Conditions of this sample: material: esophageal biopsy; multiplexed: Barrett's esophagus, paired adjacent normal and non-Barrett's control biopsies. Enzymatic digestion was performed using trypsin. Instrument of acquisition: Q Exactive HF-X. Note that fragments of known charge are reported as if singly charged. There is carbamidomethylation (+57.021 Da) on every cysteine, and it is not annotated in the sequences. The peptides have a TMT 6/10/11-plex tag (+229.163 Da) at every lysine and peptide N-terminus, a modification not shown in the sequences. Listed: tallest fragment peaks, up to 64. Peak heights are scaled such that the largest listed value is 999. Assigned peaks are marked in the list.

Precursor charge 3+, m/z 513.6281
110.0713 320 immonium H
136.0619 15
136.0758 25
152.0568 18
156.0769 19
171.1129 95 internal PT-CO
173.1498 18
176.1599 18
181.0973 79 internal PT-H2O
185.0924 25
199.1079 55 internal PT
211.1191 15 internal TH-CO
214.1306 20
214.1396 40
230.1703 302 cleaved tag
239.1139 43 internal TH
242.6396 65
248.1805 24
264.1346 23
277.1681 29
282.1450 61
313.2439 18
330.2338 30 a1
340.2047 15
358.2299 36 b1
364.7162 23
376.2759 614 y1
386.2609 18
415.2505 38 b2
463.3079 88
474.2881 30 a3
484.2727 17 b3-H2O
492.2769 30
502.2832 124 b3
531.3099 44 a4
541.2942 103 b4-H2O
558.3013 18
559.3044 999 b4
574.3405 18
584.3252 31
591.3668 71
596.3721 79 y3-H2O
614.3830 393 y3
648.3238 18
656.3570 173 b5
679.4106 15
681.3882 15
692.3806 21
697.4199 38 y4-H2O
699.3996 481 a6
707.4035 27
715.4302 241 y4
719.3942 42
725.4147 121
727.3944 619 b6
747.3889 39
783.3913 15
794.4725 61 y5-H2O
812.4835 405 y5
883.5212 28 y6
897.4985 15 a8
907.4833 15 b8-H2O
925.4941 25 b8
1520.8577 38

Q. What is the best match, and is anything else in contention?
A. QGSGPAPTTHK - 99%

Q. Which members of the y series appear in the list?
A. y1, y3, y4, y5 and y6.

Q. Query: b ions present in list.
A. b1, b2, b3, b4, b5, b6 and b8.